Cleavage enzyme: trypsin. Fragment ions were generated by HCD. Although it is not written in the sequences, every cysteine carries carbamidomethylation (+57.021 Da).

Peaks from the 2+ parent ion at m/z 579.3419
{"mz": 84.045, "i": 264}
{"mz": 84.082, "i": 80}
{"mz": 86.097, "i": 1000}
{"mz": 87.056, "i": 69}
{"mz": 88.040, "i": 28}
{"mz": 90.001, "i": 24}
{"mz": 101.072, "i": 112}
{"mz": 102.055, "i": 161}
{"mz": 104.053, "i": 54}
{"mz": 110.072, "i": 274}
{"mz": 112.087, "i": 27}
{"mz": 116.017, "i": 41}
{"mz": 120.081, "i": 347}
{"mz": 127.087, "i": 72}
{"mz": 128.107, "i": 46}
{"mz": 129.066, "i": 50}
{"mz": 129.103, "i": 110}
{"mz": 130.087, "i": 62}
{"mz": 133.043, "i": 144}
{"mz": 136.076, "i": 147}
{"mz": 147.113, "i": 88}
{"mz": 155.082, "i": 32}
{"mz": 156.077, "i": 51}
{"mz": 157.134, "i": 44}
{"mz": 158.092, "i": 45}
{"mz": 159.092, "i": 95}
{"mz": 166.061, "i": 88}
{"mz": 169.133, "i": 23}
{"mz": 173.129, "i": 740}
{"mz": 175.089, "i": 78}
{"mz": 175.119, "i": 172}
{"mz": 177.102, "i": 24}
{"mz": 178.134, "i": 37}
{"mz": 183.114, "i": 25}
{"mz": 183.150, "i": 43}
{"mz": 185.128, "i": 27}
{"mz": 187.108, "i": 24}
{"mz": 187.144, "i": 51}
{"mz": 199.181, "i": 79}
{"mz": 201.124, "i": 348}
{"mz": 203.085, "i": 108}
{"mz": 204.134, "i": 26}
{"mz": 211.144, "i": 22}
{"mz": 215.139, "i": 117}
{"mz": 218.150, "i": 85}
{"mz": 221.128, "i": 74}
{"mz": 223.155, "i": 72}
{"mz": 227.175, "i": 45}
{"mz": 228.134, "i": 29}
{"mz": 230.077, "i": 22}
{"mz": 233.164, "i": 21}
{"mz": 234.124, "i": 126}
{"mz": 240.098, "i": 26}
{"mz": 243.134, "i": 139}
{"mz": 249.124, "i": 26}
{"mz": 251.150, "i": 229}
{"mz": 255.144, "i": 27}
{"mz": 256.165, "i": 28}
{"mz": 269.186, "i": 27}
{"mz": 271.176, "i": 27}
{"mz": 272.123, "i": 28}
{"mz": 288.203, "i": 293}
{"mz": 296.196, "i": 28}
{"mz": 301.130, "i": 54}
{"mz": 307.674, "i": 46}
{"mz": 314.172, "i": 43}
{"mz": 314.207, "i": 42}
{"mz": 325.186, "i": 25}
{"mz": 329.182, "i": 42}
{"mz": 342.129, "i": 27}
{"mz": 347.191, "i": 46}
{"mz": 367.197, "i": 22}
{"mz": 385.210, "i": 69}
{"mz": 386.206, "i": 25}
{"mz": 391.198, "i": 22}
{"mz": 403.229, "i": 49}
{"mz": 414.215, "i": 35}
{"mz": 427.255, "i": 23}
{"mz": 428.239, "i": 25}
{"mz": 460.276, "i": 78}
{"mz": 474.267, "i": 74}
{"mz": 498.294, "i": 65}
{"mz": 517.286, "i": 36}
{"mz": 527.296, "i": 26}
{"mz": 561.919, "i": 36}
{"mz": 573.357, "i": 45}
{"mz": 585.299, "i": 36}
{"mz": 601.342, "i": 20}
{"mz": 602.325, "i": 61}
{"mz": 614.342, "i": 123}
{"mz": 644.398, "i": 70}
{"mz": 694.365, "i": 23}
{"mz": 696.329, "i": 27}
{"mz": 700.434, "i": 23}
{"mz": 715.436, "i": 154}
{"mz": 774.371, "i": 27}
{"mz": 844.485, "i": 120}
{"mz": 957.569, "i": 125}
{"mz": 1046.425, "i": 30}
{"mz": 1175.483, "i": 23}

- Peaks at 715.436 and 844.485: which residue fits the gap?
  The gap comes to 129.049. The residue that fits is glutamate (E), residue mass 129.043.

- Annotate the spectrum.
  84.045 imm. E-H2O
84.082 imm. K-NH3
86.097 imm. L/I
102.055 imm. E
129.103 y1-H2O+
130.087 y1-NH3+
147.113 y1+
173.129 a2+
183.114 b2-H2O+
201.124 b2+
218.150 y2+
256.165 internal AAL
272.123 internal EAA
296.196 b3-H2O+
314.172 internal LEA
314.207 b3+
329.182 y3-H2O+
347.191 y3+
385.210 internal LEAA
427.255 internal ILEA
460.276 y4+
573.357 y5+
644.398 y6+
715.436 y7+
844.485 y8+
957.569 y9+

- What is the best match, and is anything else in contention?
  SILEAALLEAK - 0.99
Probable second peptide in the scan: YHILVTSFCPGWVR (3+, m/z 578.97): y1+ 175.119, b2+ 301.130, b3+ 414.215, y4+ 517.286, b4+ 527.296, y5+ 614.342, y6+ 774.371